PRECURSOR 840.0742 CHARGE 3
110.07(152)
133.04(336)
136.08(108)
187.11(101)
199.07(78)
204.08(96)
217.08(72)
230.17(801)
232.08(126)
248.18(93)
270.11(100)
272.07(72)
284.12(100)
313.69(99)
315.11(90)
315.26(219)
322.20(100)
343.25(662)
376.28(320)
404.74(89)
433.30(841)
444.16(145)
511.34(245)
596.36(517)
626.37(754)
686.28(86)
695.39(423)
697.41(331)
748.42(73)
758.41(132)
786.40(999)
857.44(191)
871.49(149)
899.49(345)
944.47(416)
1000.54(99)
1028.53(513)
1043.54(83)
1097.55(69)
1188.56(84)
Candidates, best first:
#1 [TMT6plex]-LPADC[Carbamidomethyl]IEC[Carbamidomethyl]ATN[Deamidated]VSC[Carbamidomethyl]TYGK[TMT6plex] (98%)
PTMs: a TMT 6/10/11-plex tag on the N-terminus, carbamidomethylation on C5, carbamidomethylation on C8, deamidation on N11, carbamidomethylation on C14 and a TMT 6/10/11-plex tag on K18; Mass error: +2.1 ppm; Cleavages seen: 14 of 17; Protein: TM2 domain-containing protein 3 (Tm2d3, Q8BJ83); Protein positions: 91-108; Precursor neutral mass: 2517.201 Da; Residues whose order the peaks leave open: P2-A3, A9-N11
Fragment ions: y1 376.28, y2 433.30, y3 596.36, y4 697.41, y5 857.44, y6 944.47, y7 1043.54, b1 343.25, b3 511.34, b4 626.37, b5 786.40, b6 899.49, b7 1028.53, b8 1188.56, a1 315.26, a5 758.41, a6 871.49, a7 1000.54, int. VS 187.11, int. TN[Deamidated]-H2O 199.07, int. C[Carbamidomethyl]A-CO 204.08, int. TN[Deamidated] 217.08, int. C[Carbamidomethyl]A 232.08, int. PAD 284.12, int. PADC[Carbamidomethyl] 444.16, int. PADC[Carbamidomethyl]IE 686.28, imm C(cam) 133.04, imm Y 136.08, tag ion 230.17

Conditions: The sample analysed here came from Mus musculus.